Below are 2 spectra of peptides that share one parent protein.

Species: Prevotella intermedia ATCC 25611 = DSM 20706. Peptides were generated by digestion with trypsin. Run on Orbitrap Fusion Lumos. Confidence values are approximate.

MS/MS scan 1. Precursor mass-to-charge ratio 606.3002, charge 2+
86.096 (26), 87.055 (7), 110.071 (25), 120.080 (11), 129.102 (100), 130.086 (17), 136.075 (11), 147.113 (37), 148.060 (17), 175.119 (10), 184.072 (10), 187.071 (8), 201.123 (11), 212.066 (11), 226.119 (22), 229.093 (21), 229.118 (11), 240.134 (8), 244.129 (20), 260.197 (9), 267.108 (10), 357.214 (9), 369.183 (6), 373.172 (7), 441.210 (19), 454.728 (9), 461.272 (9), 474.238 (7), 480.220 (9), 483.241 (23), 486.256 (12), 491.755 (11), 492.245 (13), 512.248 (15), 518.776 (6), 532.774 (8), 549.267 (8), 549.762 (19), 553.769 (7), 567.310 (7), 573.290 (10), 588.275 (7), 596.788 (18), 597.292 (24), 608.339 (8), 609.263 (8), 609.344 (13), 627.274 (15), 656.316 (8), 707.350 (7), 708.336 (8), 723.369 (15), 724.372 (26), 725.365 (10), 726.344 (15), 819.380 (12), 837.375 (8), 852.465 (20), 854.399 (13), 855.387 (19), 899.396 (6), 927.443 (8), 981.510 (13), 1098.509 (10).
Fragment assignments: 148.060: y1; 441.210: y4; 512.248: y5; 627.274: y6; 726.344: y7; 855.387: y8; 492.245: y9 2+; 1098.509: y10; 549.762: y10 2+; 229.118: b2; 357.214: b3; 486.256: b4; 454.728: b8 2+; 483.241: b9 2+; 532.774: b10 2+; 609.263: y6-H2O; 708.336: y7-H2O; 837.375: y8-H2O; 567.310: b5-H2O; 474.238: b9-H2O 2+; 201.123: a2; 597.292: precursor-H2O 2+; 373.172: DKE internal; 86.096: imm(L/I); 110.071: imm(H)
Putative peptide: IDKEVN[Deamidated]AHGVE
Conf.: confident

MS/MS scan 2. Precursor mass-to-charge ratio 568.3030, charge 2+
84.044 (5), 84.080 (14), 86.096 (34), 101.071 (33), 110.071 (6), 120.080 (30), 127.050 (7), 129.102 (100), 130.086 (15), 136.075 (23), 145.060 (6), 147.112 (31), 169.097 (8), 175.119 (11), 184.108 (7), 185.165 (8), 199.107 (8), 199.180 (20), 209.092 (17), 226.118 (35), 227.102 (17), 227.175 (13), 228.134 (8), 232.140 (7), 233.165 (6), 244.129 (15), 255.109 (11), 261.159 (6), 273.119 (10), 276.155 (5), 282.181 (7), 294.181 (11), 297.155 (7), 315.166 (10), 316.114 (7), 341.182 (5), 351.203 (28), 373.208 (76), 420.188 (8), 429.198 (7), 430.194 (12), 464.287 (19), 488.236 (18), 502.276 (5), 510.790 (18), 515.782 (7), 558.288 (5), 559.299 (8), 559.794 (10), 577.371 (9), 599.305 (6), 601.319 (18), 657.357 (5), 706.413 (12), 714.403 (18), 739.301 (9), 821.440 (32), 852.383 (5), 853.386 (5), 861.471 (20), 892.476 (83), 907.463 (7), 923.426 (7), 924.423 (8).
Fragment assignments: 147.112: y1; 294.181: y2; 351.203: y3; 464.287: y4; 577.371: y5; 706.413: y6; 821.440: y7; 892.476: y8; 510.790: y9 2+; 244.129: b2; 315.166: b3; 430.194: b4; 129.102: y1-H2O; 130.086: y1-NH3; 502.276: y9-NH3 2+; 226.118: b2-H2O; 227.102: b2-NH3; 297.155: b3-H2O; 559.299: precursor-H2O 2+; 559.794: precursor-NH3 2+; 199.180: IL-CO internal; 227.175: IL internal; 316.114: ADE internal; 429.198: ADEI internal; 84.044: imm(E-H2O); 84.080: imm(K-NH3); 86.096: imm(L/I); 120.080: imm(F)
Putative peptide: DKADEILGFK
Conf.: confident

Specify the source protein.
Malonyl CoA-acyl carrier protein transacylase (fabD, A0A0H5B1Y7).

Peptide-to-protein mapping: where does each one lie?
DKADEILGFK (32-41), IDKEVNAHGVE (285-295).

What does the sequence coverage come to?
21 of 295 residues; coverage 7%.